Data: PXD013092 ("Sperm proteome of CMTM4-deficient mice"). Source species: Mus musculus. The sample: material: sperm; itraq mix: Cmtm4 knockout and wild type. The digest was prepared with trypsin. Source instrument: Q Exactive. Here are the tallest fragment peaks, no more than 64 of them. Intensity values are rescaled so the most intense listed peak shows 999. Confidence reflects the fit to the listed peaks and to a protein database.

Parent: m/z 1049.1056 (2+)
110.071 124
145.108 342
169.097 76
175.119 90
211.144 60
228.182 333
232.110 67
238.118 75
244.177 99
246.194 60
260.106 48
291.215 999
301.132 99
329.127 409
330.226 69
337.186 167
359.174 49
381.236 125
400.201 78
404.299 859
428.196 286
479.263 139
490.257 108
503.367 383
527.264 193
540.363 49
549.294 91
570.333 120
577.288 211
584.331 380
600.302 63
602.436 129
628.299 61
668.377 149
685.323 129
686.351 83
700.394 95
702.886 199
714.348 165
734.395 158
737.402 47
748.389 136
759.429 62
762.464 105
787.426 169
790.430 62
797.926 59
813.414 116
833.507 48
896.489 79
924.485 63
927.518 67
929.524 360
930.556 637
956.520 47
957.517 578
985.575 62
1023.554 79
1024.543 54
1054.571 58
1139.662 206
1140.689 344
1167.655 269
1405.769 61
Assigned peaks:
291.215: y1
404.299: y2
503.367: y3
602.436: y4
762.464: y5
833.507: y6
930.556: y7
1140.689: y9
927.518: y14^2
244.177: b1
381.236: b2
628.299: b4
685.323: b5
957.517: b6
1054.571: b7
1167.655: b8
584.331: b8^2
668.377: b10^2
748.389: b11^2
797.926: b12^2
600.302: a4
929.524: a6
1139.662: a8
169.097: internal PA
211.144: internal PI
232.110: internal C(cam)V-28
260.106: internal C(cam)V
329.127: internal PAC(cam)
330.226: internal GK(itraq4)
359.174: internal C(cam)VV
428.196: internal PAC(cam)V
490.257: internal C(cam)GK(itraq4)
527.264: internal PAC(cam)VV
540.363: internal GK(itraq4)PI
577.288: internal SC(cam)GK(itraq4)
110.071: Imm-H
145.108: whole tag
Putative peptide: (itraq4)-VHSC(cam)GK(itraq4)PIPAC(cam)VVLK(itraq4)
Probability: 99%
Mods: an iTRAQ 4-plex tag on the N-terminus, carbamidomethylation on C4, an iTRAQ 4-plex tag on K6, carbamidomethylation on C11 and an iTRAQ 4-plex tag on K15
Elemental formula: C85[13C]9H161N24[15N]3O22S2
Precursor mass error: +0.1 ppm
Bonds covered: 13 of 14
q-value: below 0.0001
Observed mass: 2096.197 Da
Residues the ladder does not order: S3-C4